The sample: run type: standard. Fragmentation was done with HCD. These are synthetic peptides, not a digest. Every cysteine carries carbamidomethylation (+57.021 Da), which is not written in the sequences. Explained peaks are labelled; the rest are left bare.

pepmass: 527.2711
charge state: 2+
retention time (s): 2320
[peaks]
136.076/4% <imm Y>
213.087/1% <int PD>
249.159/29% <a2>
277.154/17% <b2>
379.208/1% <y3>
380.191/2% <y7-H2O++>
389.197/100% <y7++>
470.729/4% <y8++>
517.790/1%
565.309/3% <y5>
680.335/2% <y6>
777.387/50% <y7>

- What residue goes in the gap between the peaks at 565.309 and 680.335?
  The observed gap, 115.026, agrees with the residue mass of aspartate (D), 115.027.

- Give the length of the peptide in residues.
  9 residues.

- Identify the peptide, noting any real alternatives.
  LYPDSVFGR
Posterior probability: 0.99